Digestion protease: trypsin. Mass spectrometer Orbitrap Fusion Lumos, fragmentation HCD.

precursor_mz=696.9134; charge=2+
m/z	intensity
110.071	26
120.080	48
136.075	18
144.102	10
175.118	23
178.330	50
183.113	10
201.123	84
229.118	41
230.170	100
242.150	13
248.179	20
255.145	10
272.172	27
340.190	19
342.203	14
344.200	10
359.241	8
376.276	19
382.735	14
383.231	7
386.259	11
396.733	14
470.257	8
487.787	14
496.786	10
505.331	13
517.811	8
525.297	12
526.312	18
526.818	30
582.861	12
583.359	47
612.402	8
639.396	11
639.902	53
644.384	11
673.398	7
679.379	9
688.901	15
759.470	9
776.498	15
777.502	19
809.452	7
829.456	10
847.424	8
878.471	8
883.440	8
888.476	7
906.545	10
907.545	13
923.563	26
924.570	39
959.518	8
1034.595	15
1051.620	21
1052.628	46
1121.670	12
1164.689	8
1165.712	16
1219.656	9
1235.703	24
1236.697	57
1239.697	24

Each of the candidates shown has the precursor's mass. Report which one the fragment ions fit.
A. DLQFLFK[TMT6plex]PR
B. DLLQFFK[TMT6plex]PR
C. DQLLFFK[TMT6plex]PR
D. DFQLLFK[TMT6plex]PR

B, namely DLLQFFK[TMT6plex]PR.

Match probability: 99%
Ions assigned:
175.12: y1+
272.17: y2+
776.50: y4+
923.56: y5+
1051.62: y6+
526.31: y6++
1164.69: y7+
582.86: y7++
639.40: y8++
229.12: b2+
342.20: b3+
470.26: b4+
1121.67: b7+
255.15: y2-NH3+
612.40: y3-NH3+
759.47: y4-NH3+
906.55: y5-NH3+
1034.60: y6-NH3+
517.81: y6-NH3++
201.12: a2+
120.08: Imm-F
230.17: tag ion